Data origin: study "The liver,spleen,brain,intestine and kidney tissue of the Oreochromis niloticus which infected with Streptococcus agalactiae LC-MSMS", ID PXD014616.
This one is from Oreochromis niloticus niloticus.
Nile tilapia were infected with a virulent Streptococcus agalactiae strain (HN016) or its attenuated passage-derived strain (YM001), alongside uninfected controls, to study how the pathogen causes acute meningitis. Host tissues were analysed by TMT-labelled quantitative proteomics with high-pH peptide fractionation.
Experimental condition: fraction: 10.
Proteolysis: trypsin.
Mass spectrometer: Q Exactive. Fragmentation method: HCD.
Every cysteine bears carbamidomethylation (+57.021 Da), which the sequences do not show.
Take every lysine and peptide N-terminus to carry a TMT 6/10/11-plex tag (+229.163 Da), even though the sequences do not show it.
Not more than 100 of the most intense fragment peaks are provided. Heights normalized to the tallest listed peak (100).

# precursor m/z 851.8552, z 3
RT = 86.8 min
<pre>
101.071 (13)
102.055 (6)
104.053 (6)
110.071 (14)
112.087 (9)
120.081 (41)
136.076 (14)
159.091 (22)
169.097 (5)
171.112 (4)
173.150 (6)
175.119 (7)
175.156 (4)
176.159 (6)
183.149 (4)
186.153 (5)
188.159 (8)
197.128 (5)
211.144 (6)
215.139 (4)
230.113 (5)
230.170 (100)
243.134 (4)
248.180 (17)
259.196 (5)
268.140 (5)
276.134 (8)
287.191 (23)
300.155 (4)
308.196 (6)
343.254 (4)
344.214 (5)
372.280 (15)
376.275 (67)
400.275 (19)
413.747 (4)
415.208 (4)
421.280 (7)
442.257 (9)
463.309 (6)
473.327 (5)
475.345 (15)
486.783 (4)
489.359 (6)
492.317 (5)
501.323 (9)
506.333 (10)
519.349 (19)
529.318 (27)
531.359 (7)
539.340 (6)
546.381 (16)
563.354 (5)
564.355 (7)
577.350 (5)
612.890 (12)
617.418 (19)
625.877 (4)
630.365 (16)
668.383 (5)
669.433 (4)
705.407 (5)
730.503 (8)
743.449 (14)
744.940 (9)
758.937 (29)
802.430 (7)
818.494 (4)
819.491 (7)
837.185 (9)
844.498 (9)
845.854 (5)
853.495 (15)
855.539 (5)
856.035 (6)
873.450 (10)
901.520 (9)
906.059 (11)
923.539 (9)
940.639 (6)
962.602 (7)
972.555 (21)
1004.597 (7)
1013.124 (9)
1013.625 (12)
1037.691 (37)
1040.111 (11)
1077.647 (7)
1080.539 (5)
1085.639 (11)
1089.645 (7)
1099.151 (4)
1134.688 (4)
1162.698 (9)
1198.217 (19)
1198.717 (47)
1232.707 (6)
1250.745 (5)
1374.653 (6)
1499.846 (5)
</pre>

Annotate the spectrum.
376.275 is y1 +K; 475.345 is y2 +V; 546.381 is y3 +A; 617.418 is y4 +A; 730.503 is y5 +I; 940.639 is y7 +PL; 1037.691 is y8 +P; 519.349 is y8²⁺; 855.539 is y14²⁺; 906.059 is y15²⁺ +T; 962.602 is y16²⁺ +L; 1013.124 is y17²⁺ +T; 1077.647 is y18²⁺ +E; 287.191 is b1 +G; 400.275 is b2 +L; 529.318 is b3 +E; 630.365 is b4 +T; 743.449 is b5 +L; 844.498 is b6 +T; 901.520 is b7 +G; 972.555 is b8 +A; 1085.639 is b9 +L; 1232.707 is b10 +F; 758.937 is b12²⁺ +QR; 1004.597 is b17²⁺; 1040.111 is b18²⁺ +A; 1089.645 is b19²⁺ +V; 1499.846 is b12-NH3; 259.196 is a1; 372.280 is a2; 501.323 is a3; 845.854 is parent-H2O³⁺; 171.112 is AV internal; 183.149 is PL-CO internal; 197.128 is TL-H2O internal; 211.144 is PL internal; 215.139 is TL internal; 230.113 is TGA internal; 243.134 is LE internal; 276.134 is FQ internal; 308.196 is PPL internal; 421.280 is PPLI internal; 492.317 is PPLIA internal; 563.354 is PPLIAA internal; 101.071 is Q immonium; 102.055 is E immonium; 112.087 is R-NH3 immonium; 120.081 is F immonium; 230.170 is whole tag; 856.035 is y14²⁺+i; 1013.625 is y17²⁺+i

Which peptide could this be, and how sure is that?
1. GLETLTGALFQRPPLIAAVK, 0.99

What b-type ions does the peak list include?
b1, b2, b3, b4, b5, b6, b7, b8, b9, b10, b12, b17, b18 and b19.

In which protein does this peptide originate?
H/ACA ribonucleoprotein complex subunit DKC1 (DKC1, I3K8L7), residues 168 to 187.

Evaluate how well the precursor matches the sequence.
The theoretical value, m/z 851.8559, yields a relative error of -0.9 ppm.